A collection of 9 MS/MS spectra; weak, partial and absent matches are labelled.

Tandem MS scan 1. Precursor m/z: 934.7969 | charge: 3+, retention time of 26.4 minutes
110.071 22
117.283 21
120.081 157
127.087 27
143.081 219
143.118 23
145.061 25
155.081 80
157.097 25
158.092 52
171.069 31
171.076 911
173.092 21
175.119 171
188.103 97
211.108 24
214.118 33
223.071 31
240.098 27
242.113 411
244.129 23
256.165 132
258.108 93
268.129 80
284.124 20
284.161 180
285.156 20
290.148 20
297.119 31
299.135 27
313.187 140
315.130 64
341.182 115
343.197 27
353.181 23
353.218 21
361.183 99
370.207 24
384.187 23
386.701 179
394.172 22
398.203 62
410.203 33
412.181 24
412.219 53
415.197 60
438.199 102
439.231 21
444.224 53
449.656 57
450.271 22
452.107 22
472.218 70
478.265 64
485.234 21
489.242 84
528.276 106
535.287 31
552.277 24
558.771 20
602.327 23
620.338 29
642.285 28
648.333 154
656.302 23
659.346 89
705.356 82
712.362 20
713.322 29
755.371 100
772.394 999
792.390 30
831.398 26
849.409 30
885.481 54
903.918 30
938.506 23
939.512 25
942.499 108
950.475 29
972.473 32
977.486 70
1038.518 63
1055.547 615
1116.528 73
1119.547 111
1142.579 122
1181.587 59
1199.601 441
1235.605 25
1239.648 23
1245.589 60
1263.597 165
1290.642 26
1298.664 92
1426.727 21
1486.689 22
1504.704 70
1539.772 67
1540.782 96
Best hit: GSP(ox)GPP(ox)GPIGPP(ox)GFP(ox)GAVGSP(ox)GLP(ox)GLQGER - 0.65
Fragment annotation:
imm. F 120.08
internal GP-CO 127.09
internal P(ox)G-CO 143.08
b2 145.06
internal GP 155.08
internal VG 157.10
y1-NH3 158.09
internal P(ox)G 171.08
y1 175.12
internal PP(ox) 211.11
b3-H2O 240.10
internal P(ox)GA 242.11
internal VGS 244.13
b3 258.11
internal P(ox)GP 268.13
internal P(ox)GL 284.16
internal GAVG 285.16
b4-H2O 297.12
b4 315.13
internal P(ox)GAV 341.18
y3 361.18
a5 384.19
y7²⁺ 386.70
b5-H2O 394.17
internal P(ox)GAVG 398.20
b5 412.18
internal P(ox)GLQ 412.22
internal PP(ox)GF 415.20
internal P(ox)GPP(ox)G 438.20
y4-NH3 472.22
internal PP(ox)GPI 478.27
internal P(ox)GAVGS 485.23
y4 489.24
y10²⁺ 528.28
internal PP(ox)GPIG 535.29
y5 602.33
y6 659.35
y15-NH3²⁺ 705.36
y7-NH3 755.37
y7 772.39
b9 792.39
b10-H2O 831.40
b10 849.41
y8 885.48
y9 942.50
y20²⁺ 977.49
y10-NH3 1038.52
y10 1055.55
b13 1116.53
y11 1142.58
y12-H2O 1181.59
y12 1199.60
a14 1235.61
b14-H2O 1245.59
b14 1263.60
y13 1298.66
y15 1426.73
b17-H2O 1486.69
b17 1504.70
y16 1539.77
y16 13C 1540.78

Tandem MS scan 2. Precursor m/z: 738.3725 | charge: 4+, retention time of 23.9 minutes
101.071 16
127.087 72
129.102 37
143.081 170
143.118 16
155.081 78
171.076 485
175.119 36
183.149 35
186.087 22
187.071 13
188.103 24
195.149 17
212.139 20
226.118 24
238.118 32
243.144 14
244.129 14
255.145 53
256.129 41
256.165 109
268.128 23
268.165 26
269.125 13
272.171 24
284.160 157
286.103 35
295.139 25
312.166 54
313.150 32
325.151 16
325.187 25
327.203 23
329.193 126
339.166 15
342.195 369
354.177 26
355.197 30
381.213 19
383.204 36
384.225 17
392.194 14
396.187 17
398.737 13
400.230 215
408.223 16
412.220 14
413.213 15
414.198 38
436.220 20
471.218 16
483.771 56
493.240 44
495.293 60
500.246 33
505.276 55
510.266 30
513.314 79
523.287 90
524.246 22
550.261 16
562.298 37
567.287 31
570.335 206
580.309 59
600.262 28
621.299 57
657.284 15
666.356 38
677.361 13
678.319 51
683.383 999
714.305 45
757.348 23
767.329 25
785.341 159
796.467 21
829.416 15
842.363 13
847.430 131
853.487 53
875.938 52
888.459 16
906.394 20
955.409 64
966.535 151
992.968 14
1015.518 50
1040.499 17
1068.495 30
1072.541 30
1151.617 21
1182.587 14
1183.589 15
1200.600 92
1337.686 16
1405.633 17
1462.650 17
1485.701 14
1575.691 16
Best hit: GPTGPIGPP(ox)GPAGQP(ox)GDKGEGGAP(ox)GLP(ox)GIAGPR - 0.70
Fragment annotation:
imm. Q 101.07
a2 127.09
internal P(ox)G-CO 143.08
b2 155.08
internal P(ox)G 171.08
y1 175.12
internal GQ 186.09
internal GE 187.07
internal GPA 226.12
b3-H2O 238.12
internal DK 244.13
y2-NH3 255.15
b3 256.13
internal GPP(ox) 268.13
internal GPI 268.17
y2 272.17
internal P(ox)GL 284.16
internal P(ox)GD 286.10
b4-H2O 295.14
y3-NH3 312.17
b4 313.15
internal GPP(ox)G 325.15
internal GPIG 325.19
y3 329.19
internal P(ox)GPA 339.17
y7²⁺ 342.20
internal PAGQ 354.18
internal AP(ox)GL 355.20
internal IGPP(ox) 381.21
y4-NH3 383.20
b5-H2O 392.19
internal P(ox)GPAG 396.19
y8²⁺ 398.74
y4 400.23
internal P(ox)GIAG 412.22
internal P(ox)GDK 414.20
internal PP(ox)GPA 436.22
internal P(ox)GDKG 471.22
y10²⁺ 483.77
internal PP(ox)GPAG 493.24
a6 495.29
b6-H2O 505.28
y5 513.31
b6 523.29
internal P(ox)GPAGQ 524.25
b7-H2O 562.30
y6 570.34
b7 580.31
internal P(ox)GDKGE 600.26
y7-NH3 666.36
b8 677.36
y7 683.38
y8 796.47
b10-H2O 829.42
b10 847.43
y9 853.49
y19²⁺ 875.94
y10 966.54
b23²⁺ 992.97
b12 1015.52
b24-H2O²⁺ 1040.50
b13 1072.54
y13 1151.62
b14-H2O 1182.59
b14-H2O 13C 1183.59
b14 1200.60
y15 1337.69
b17 1485.70

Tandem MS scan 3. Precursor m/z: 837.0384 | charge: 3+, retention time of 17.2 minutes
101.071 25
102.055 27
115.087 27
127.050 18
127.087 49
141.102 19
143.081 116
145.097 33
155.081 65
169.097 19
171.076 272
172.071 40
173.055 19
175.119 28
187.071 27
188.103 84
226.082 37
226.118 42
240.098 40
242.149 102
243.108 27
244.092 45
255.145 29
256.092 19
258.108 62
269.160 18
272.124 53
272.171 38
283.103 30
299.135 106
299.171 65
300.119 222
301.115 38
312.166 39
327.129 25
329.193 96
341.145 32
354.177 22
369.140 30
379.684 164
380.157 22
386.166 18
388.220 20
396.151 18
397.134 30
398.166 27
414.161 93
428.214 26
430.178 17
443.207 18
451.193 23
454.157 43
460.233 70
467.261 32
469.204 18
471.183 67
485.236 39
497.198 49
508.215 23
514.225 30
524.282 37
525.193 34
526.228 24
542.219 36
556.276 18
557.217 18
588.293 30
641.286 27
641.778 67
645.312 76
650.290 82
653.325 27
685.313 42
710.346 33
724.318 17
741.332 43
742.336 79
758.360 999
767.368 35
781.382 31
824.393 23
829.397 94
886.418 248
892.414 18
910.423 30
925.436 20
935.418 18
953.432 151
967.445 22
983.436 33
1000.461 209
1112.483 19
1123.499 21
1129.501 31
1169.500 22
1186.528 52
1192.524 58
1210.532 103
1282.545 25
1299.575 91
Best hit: GDAGPAGP(ox)KGEP(ox)GSP(ox)GENGAP(ox)GQMGPR - 0.45
Fragment annotation:
imm. Q 101.07
imm. E 102.06
internal GP-CO 127.09
internal PA-CO 141.10
internal GP(ox)-CO 143.08
internal GP 155.08
internal PA 169.10
internal GP(ox) 171.08
internal NG 172.07
b2 173.06
y1 175.12
internal DA 187.07
b3-H2O 226.08
internal AGP 226.12
internal P(ox)GS-H2O 240.10
internal P(ox)K 242.15
internal NGA 243.11
b3 244.09
y2-NH3 255.15
internal P(ox)GS 258.11
y2 272.17
b4-H2O 283.10
internal P(ox)GQ 299.14
internal GP(ox)K 299.17
internal GEP(ox) 300.12
b4 301.12
y3-NH3 312.17
y3 329.19
internal DAGP 341.15
y7²⁺ 379.68
b5-H2O 380.16
b5 398.17
internal P(ox)GEN 414.16
internal P(ox)KGE 428.21
internal P(ox)GQM 430.18
y4-NH3 443.21
b6-H2O 451.19
y4 460.23
internal PAGP(ox)K 467.26
b6 469.20
internal P(ox)GENG 471.18
b7-H2O 508.22
internal PAGP(ox)KG 524.28
b7 526.23
internal P(ox)GENGA 542.22
internal P(ox)GSP(ox)GE 557.22
y5 588.29
y13-H2O²⁺ 641.29
y13-NH3²⁺ 641.78
y6 645.31
y13²⁺ 650.29
y7-NH3 741.33
y7 758.36
b9 767.37
b10 824.39
y8 829.40
y9 886.42
a11 925.44
b11-H2O 935.42
b11 953.43
y10-NH3 983.44
y10 1000.46
y11-NH3 1112.48
b13 1123.50
y11 1129.50
y12-NH3 1169.50
y12 1186.53
b14-H2O 1192.52
b14 1210.53
y13-NH3 1282.55
y13 1299.58

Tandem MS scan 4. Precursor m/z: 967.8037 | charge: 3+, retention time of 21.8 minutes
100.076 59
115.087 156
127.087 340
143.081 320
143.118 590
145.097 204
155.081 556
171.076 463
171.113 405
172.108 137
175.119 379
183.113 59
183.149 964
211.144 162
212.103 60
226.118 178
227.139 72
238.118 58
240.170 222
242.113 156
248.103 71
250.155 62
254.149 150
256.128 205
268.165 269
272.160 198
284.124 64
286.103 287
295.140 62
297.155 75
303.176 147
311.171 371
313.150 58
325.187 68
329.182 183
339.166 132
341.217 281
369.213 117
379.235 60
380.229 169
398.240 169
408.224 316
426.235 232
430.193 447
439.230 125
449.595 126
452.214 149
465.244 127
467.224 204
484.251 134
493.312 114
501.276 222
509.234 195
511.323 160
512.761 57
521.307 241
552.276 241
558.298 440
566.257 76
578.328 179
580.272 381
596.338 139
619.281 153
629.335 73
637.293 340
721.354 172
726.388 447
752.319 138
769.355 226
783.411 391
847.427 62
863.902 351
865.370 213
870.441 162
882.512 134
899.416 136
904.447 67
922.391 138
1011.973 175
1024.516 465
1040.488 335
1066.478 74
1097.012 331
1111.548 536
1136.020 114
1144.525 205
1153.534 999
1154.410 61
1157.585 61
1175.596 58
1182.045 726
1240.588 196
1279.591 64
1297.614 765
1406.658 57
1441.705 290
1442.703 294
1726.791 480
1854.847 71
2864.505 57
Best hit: unassigned

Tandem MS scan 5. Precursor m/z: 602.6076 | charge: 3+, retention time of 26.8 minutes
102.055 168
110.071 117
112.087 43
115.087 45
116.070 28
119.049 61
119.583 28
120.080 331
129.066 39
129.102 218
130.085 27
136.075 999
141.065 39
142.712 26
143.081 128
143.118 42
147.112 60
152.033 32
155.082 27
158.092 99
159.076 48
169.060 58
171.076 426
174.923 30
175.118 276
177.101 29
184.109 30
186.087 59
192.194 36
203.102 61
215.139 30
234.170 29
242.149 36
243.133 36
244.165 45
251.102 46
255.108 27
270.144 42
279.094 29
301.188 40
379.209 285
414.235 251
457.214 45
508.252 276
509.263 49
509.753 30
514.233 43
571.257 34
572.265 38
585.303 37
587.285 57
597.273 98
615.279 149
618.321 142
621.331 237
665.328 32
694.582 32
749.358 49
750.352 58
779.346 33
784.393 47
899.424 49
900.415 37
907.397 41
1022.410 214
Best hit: N(deam)RGQGTYEDYLEGFR - 0.95
Residues the ladder does not order: N1-Q4, Y7-E8, G13-F14
Fragment annotation:
imm. E 102.06
imm. R-NH3 112.09
imm. F 120.08
imm. Y 136.08
internal GT-H2O 141.07
y1-NH3 158.09
internal GT 159.08
y1 175.12
internal GQ 186.09
internal LE-CO 215.14
internal LE 243.13
internal DY-CO 251.10
b2-NH3 255.11
internal DY 279.09
y3 379.21
b4 457.21
y4 508.25
b5 514.23
a6 587.29
b6-H2O 597.27
b6 615.28
y5 621.33
y6 784.39
y7 899.42
b8 907.40
b9 1022.41

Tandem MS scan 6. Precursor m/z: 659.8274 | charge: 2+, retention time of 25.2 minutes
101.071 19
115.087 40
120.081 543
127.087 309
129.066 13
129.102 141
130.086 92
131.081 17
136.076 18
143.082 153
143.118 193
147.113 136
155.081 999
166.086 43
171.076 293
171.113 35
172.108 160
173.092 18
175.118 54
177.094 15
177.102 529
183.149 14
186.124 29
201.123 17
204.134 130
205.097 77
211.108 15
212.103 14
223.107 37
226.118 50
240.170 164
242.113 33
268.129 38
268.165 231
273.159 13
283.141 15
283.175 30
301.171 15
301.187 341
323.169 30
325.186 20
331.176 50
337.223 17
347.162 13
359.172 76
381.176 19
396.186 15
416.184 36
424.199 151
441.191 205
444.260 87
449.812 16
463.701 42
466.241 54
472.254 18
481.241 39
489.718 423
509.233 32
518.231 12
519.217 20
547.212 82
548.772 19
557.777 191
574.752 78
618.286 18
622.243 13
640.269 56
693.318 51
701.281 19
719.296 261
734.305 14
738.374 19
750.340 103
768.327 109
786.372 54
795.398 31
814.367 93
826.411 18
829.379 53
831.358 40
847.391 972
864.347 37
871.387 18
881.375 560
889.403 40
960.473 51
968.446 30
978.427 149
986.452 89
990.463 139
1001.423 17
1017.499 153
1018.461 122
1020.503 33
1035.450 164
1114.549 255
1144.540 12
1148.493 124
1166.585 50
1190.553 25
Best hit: GFPGLPGPSGEPGK and a sodium ion in place of a proton (+21.982 Da), position not fixed by the fragments - 0.90
Fragment annotation:
imm. F 120.08
y1-H2O 129.10
y1-NH3 130.09
y1 147.11
a2 177.10
y2-H2O 186.12
y2 204.13
b2 205.10
internal GPS 242.11
internal PGL 268.17
y3-H2O 283.18
y3 301.19
internal GLPG 325.19
a4 331.18
y7²⁺ 347.16
b4 359.17
internal PGPSG 396.19
y9²⁺ 424.20
a5 444.26
b5 472.25
y5 509.23
internal PGPSGE(na) 547.21
y12-H2O²⁺ 548.77
y12²⁺ 557.78
y7 693.32
y8 750.34
y9-H2O 829.38
y9 847.39
y10 960.47
a11 990.46
y11 1017.50
b11 1018.46
y12 1114.55

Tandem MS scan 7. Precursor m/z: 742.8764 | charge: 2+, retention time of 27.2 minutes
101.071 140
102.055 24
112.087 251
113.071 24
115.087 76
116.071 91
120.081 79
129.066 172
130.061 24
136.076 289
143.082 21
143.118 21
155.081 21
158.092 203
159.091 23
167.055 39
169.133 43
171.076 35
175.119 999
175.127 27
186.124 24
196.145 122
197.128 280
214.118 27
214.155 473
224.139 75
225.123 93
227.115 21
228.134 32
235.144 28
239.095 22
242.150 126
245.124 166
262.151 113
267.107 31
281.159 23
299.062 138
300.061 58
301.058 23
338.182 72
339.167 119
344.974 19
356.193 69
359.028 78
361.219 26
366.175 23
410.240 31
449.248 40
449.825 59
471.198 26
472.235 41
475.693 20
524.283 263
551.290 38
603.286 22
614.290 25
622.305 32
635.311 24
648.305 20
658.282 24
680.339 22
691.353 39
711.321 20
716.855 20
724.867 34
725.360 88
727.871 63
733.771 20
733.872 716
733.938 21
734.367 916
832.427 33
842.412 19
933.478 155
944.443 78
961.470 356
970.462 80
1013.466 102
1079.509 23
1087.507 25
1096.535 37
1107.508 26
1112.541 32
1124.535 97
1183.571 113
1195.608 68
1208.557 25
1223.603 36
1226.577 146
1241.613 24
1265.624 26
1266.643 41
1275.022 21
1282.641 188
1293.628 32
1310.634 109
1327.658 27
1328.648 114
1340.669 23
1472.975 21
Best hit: unidentified

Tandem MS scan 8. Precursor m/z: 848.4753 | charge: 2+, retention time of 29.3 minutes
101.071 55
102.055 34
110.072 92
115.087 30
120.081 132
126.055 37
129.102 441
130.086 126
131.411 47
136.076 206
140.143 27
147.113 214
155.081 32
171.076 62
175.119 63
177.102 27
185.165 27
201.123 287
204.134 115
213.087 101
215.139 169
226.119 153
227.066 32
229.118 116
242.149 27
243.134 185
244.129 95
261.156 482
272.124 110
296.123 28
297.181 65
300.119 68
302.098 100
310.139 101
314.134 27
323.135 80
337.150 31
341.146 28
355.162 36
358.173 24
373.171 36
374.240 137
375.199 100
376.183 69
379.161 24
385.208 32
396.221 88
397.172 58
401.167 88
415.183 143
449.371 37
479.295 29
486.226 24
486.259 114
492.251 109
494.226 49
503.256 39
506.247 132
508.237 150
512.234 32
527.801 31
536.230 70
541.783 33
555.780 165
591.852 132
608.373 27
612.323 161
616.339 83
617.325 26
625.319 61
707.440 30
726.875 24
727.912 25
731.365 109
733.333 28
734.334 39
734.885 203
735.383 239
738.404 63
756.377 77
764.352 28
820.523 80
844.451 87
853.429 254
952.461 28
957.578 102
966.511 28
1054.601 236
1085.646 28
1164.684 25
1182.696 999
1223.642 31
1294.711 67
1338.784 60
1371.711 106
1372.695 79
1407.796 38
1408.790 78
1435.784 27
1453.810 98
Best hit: no confident match

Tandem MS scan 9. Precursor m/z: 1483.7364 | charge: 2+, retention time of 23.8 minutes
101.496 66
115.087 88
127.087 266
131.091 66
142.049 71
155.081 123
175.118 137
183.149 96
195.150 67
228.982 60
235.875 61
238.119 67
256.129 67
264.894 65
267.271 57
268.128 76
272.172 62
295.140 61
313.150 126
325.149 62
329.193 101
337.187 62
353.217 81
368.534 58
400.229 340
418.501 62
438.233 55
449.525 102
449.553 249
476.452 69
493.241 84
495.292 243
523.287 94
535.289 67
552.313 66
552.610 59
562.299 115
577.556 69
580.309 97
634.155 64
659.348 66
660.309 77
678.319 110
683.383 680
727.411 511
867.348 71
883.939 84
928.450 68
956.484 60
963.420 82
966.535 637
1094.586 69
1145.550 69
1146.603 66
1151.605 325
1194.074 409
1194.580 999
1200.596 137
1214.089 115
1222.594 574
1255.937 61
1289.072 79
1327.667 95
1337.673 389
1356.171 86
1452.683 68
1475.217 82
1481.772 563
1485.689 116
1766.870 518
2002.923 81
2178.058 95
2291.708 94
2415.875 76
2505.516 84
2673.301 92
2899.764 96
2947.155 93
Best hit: no peptide assigned

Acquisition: The sample comes from Homo sapiens. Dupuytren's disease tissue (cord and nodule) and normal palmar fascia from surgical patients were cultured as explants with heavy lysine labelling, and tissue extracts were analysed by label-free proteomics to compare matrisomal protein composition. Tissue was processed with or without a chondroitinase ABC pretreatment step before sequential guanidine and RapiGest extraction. Proteolysis was carried out with trypsin. Run on Q Exactive.